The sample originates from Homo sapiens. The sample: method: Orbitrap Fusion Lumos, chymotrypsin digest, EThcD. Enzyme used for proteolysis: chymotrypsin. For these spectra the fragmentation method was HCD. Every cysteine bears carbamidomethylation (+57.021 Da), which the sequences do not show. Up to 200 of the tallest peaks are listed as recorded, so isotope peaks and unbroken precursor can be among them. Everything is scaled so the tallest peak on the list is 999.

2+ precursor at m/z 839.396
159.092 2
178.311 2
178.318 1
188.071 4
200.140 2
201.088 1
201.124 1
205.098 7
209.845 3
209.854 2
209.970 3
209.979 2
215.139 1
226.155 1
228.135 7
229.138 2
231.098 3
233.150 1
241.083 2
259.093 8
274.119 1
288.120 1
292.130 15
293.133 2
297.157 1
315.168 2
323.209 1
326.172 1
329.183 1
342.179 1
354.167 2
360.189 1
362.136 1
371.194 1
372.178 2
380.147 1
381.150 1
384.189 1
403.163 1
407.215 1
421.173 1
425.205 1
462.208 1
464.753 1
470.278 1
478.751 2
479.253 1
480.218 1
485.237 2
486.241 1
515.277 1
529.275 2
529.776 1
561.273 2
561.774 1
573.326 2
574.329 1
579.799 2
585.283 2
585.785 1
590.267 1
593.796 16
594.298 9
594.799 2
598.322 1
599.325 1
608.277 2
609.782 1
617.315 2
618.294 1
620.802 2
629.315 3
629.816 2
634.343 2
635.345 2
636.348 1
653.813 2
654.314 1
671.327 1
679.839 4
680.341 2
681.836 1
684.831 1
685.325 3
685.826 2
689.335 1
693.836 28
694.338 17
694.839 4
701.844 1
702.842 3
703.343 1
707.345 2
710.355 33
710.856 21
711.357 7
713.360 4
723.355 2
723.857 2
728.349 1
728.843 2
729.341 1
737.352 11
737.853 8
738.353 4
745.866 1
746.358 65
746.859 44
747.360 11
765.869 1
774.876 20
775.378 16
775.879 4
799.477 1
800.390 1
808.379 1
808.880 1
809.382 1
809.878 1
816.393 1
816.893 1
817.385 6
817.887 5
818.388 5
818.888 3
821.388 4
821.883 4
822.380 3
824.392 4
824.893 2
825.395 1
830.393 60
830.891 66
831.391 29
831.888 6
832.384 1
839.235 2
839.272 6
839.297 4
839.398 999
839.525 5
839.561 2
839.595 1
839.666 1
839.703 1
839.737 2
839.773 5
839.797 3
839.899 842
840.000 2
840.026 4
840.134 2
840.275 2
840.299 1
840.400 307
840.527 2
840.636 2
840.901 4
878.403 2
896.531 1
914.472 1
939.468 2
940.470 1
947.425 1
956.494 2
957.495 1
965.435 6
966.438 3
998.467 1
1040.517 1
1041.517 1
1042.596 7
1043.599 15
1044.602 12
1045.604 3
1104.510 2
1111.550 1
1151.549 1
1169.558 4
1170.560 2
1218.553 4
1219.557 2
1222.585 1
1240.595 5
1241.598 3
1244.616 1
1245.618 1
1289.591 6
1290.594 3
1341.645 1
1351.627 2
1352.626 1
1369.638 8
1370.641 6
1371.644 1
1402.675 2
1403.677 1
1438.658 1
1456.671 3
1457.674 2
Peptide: EEIANRSRTEAESW (confidence 99%)
Mods: none
Formula: C69H108N22O27
Intensity explained: 50%
Cleavages seen: 13 of 13
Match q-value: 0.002
Organism: Homo sapiens
Matched peaks: 205.098 = y1 | 292.130 = y2 | 421.173 = y3 | 878.403 = y7 | 965.435 = y8 | 561.273 = y9 2+ | 618.294 = y10 2+ | 653.813 = y11 2+ | 710.355 = y12 2+ | 774.876 = y13 2+ | 259.093 = b2 | 372.178 = b3 | 713.360 = b6 | 800.390 = b7 | 956.494 = b8 | 478.751 = b8 2+ | 529.275 = b9 2+ | 593.796 = b10 2+ | 629.315 = b11 2+ | 693.836 = b12 2+ | 737.352 = b13 2+ | 274.119 = y2-H2O | 403.163 = y3-H2O | 947.425 = y8-H2O | 1104.510 = y9-NH3 | 1218.553 = y10-NH3 | 609.782 = y10-NH3 2+ | 1289.591 = y11-NH3 | 1402.675 = y12-NH3 | 701.844 = y12-NH3 2+ | 765.869 = y13-H2O 2+ | 241.083 = b2-H2O | 354.167 = b3-H2O | 425.205 = b4-H2O | 939.468 = b8-NH3 | 1040.517 = b9-NH3 | 1169.558 = b10-NH3 | 585.283 = b10-NH3 2+ | 1240.595 = b11-NH3 | 620.802 = b11-NH3 2+ | 1369.638 = b12-NH3 | 684.831 = b12-H2O 2+ | 685.325 = b12-NH3 2+ | 1456.671 = b13-NH3 | 728.349 = b13-H2O 2+ | 728.843 = b13-NH3 2+ | 231.098 = a2 | 830.393 = precursor-H2O 2+ | 839.398 = precursor 2+ | 201.088 = int EA | 288.120 = int AES | 159.092 = imm(W) | 293.133 = y2 M+1 | 479.253 = b8 2+ M+1 | 529.776 = b9 2+ M+1 | 561.774 = y9 2+ M+1 | 585.785 = b10-NH3 2+ M+1 | 594.298 = b10 2+ M+1 | 594.799 = b10 2+ M+2 | 629.816 = b11 2+ M+1 | 654.314 = y11 2+ M+1 | 685.826 = b12-NH3 2+ M+1 | 694.338 = b12 2+ M+1 | 694.839 = b12 2+ M+2 | 710.856 = y12 2+ M+1 | 711.357 = y12 2+ M+2 | 729.341 = b13-NH3 2+ M+1 | 737.853 = b13 2+ M+1 | 738.353 = b13 2+ M+2 | 775.378 = y13 2+ M+1 | 775.879 = y13 2+ M+2 | 830.891 = precursor-H2O 2+ M+1 | 831.391 = precursor-H2O 2+ M+2 | 831.888 = precursor-H2O 2+ M+3 | 940.470 = b8-NH3 M+1 | 957.495 = b8 M+1 | 966.438 = y8 M+1 | 1041.517 = b9-NH3 M+1 | 1170.560 = b10-NH3 M+1 | 1219.557 = y10-NH3 M+1 | 1241.598 = b11-NH3 M+1 | 1290.594 = y11-NH3 M+1 | 1370.641 = b12-NH3 M+1 | 1371.644 = b12-NH3 M+2 | 1403.677 = y12-NH3 M+1 | 1457.674 = b13-NH3 M+1